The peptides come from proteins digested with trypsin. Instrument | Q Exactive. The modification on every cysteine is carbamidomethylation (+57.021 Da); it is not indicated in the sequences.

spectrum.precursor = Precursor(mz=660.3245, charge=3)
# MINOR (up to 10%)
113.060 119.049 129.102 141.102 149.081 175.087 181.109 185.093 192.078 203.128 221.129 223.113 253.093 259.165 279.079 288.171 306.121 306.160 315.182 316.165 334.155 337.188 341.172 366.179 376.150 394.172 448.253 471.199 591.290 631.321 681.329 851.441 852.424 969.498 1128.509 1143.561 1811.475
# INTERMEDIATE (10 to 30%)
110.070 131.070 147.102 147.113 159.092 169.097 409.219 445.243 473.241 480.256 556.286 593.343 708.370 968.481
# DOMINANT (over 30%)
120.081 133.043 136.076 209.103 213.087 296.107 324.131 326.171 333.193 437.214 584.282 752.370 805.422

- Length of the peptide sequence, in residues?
  16 residues in total.

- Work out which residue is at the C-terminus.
  Lysine (K)

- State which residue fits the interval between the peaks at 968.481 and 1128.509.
  They sit 160.028 apart, and that matches cysteine (C) with carbamidomethylation (residue mass 160.031).

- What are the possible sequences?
  AHDIFPAVCYPDLFWK
Estimated confidence: very high
Other possibilities: none found

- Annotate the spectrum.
  imm(H) (110.070) | imm(F) (120.081) | y1-H2O (129.102) | imm(C(cam)) (133.043) | imm(Y) (136.076) | int(PA-CO) (141.102) | y1 (147.113) | imm(W) (159.092) | int(PA) (169.097) | a2 (181.109) | int(PD-CO) (185.093) | b2 (209.103) | int(PD) (213.087) | int(HD) (253.093) | b3-H2O (306.121) | int(FW-CO) (306.160) | y2-H2O (315.182) | y2-NH3 (316.165) | b3 (324.131) | int(PDL) (326.171) | y2 (333.193) | int(FW) (334.155) | b6 2+ (341.172) | int(HDI) (366.179) | int(YPD) (376.150) | a4 (409.219) | b4 (437.214) | int(DIFP) (473.241) | y3 (480.256) | a5 (556.286) | b5 (584.282) | y4 (593.343) | b6 (681.329) | y5 (708.370) | b7 (752.370) | y6 (805.422) | b8 (851.441) | y7 (968.481) | y8 (1128.509)

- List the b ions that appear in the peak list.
  b2, b3, b4, b5, b6, b7 and b8.

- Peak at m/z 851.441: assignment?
  The peak at m/z 851.441 is b8: the first 8 residues (AHDIFPAV), charge 1+.